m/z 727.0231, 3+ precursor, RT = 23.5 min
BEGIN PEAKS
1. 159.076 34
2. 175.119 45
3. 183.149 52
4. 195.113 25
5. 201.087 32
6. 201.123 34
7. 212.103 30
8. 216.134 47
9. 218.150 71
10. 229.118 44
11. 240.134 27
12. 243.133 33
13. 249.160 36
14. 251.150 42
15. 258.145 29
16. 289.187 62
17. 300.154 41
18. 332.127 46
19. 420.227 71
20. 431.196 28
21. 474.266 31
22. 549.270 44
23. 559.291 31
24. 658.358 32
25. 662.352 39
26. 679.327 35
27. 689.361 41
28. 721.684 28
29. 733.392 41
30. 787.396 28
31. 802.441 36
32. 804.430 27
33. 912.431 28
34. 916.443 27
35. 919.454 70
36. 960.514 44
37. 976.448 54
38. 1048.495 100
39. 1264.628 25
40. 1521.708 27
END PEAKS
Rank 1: KVEAMVEESKEDAAIEMAAK
Confidence: almost certain, 99%
Modified residues: none | Elemental formula: C91H155N23O34S2 | Theoretical neutral mass: 2178.0548 Da | Precursor mass error: -3.4 ppm | Share of listed intensity explained: 67% | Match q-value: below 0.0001 | Protein: Methionine--tRNA ligase (metG, B6EIY5) | Residues: 538-557 | Organism: Aliivibrio salmonicida | Neutral mass: 2178.047 Da
Ions assigned: {"int. EA": 201.087, "y(2)-NH3": 201.123, "int. SK": 216.134, "y(2)": 218.150, "int. VE": 229.118, "int. KE-H2O": 240.134, "int. IE": 243.133, "int. KE": 258.145, "y(3)": 289.187, "int. VEA": 300.154, "int. EAM": 332.127, "y(4)": 420.227, "int. VEAM": 431.196, "y(5)": 549.270, "b(5)": 559.291, "b(6)": 658.358, "y(6)": 662.352, "y(7)": 733.392, "b(7)": 787.396, "y(8)": 804.430, "b(8)": 916.443, "y(9)": 919.454, "y(18)²⁺": 976.448, "y(10)": 1048.495, "y(14)": 1521.708}
Probably co-isolated: ASADFSALSQAQQK, charge 2, m/z 726.36; its peaks: b(2) 159.076, y(4) 474.266, y(6) 689.361, y(7) 802.441, y(9) 960.514

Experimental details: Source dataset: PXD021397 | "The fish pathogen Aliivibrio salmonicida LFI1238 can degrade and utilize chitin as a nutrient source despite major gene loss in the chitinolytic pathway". Material from Aliivibrio salmonicida LFI1238 was analysed. Conditions of this sample: strain: LFI1238; medium: minimal medium with 1% beta-chitin as sole carbon source; time: mid-exponential phase. The digesting enzyme was trypsin. Acquired on Q Exactive with HCD.